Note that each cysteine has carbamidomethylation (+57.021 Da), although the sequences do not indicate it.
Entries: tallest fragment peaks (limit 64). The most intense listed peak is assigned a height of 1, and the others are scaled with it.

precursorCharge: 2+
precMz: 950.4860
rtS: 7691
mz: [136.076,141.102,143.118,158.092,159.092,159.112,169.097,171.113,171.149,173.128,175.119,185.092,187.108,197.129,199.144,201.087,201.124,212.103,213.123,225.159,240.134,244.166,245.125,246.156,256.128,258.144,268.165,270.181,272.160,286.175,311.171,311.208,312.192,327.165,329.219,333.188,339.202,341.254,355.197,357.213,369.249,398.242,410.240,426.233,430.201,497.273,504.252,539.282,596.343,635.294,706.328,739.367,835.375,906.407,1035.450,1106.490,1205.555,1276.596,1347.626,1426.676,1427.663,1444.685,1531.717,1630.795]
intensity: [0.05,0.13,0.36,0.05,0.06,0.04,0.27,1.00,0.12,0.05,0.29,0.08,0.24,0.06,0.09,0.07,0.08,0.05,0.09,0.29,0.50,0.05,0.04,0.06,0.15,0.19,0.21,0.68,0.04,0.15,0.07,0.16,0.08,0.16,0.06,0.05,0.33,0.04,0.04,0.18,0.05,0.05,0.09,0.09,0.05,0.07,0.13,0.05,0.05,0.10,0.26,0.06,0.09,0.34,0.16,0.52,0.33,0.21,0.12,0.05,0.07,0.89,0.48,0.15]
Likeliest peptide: VAVVSPAAVAEAEAMGNASR (confidence 99%)
Modifications: none | Calculated mass: 1898.9520 Da | Error: +2.9 ppm | Backbone bonds with an ion: 16 of 19 | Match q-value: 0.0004 | Stretches of unproven order: V1-A2, G16-N17, A18-S19
Interpreted peaks:
y1 175.119
y3 333.188
y5 504.252
y6 635.294
y7 706.328
y8 835.375
y9 906.407
y10 1035.450
y11 1106.490
y12 1205.555
y13 1276.596
y14 1347.626
y15 1444.685
y16 1531.717
y17 1630.795
b2 171.113
b3 270.181
b4 369.249
y1-NH3 158.092
y2-NH3 245.125
y4-NH3 430.201
y15-H2O 1426.676
y15-NH3 1427.663
a2 143.118
a4 341.254
PA-CO internal 141.102
VS-CO internal 159.112
PA internal 169.097
VV-CO internal 171.149
SP internal 185.092
VS internal 187.108
VV internal 199.144
AE internal 201.087
PAA internal 240.134
SPA internal 256.128
VVS-H2O internal 268.165
VVS internal 286.175
SPAA internal 327.165
PAAV internal 339.202
VSPA internal 355.197
AVVS internal 357.213
PAAVA internal 410.240
PAAVAE internal 539.282

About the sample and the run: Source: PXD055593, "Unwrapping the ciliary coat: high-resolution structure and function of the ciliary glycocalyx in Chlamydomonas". Taxon: Chlamydomonas reinhardtii. The sample: strain: M32; genotype: wild type; material: isolated cilia. Protein digestion was performed with trypsin. These are HCD spectra acquired on Q Exactive HF.